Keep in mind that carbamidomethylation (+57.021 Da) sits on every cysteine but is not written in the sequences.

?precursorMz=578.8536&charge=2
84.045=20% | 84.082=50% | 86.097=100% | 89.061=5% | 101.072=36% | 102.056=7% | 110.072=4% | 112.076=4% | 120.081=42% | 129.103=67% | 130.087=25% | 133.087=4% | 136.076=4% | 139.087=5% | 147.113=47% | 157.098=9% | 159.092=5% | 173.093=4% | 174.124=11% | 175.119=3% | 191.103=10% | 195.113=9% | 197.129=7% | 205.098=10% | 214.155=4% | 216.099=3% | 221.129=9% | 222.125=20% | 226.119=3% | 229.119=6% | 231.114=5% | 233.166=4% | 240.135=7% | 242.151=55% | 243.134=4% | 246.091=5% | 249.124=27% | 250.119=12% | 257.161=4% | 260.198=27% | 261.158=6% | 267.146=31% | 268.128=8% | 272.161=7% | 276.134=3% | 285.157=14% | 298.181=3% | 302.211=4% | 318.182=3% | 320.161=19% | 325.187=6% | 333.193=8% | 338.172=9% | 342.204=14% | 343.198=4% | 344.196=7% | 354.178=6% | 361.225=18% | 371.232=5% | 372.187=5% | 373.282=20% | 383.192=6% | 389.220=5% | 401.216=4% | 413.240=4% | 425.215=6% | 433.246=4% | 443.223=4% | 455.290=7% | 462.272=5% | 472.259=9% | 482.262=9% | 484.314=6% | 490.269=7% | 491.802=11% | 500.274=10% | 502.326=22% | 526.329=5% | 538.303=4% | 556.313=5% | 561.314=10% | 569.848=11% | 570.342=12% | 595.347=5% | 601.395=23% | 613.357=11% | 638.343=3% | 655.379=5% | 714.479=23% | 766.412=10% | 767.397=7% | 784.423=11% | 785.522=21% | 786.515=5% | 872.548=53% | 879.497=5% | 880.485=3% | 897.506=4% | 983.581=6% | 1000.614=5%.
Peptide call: (fo)-KQSALVELLK, probability 0.90
PTMs: formylation on the N-terminus
Theoretical neutral mass: 1155.6863 Da
Mass error: +5.5 ppm
Matched intensity: 63%
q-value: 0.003
Stretches of unproven order: none
Peak identities: imm(E-H2O) (84.05), imm(K-NH3) (84.08), imm(L/I) (86.10), imm(Q) (101.07), imm(E) (102.06), a1 (129.10), y1-NH3 (130.09), y1 (147.11), b1 (157.10), int QS (216.10), int VE (229.12), int EL (243.13), a2 (257.16), y2 (260.20), b2-H2O (267.15), b2-NH3 (268.13), int SAL (272.16), b2 (285.16), int LVE (342.20), a3 (344.20), b3-H2O (354.18), int SALV (371.23), b3 (372.19), y3 (373.28), int ALVE (413.24), b4-H2O (425.22), b4 (443.22), int LVEL (455.29), y4-H2O (484.31), y9-H2O^2 (491.80), y4 (502.33), b5-H2O (538.30), b5 (556.31), p-H2O^2 (569.85), p-NH3^2 (570.34), y5 (601.40), b6 (655.38), y6 (714.48), b7-H2O (766.41), b7-NH3 (767.40), b7 (784.42), y7 (785.52), y8 (872.55), b8-H2O (879.50), b8-NH3 (880.49), b8 (897.51), y9-NH3 (983.58), y9 (1000.61)

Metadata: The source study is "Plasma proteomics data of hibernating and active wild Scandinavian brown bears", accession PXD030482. Sample organism: Ursus arctos arctos. Recorded for this sample: material: blood plasma (EDTA); extract: 50K MWCO filter permeate. Enzymatic digestion was performed using trypsin. MS instrument: Q Exactive HF | fragmentation: HCD.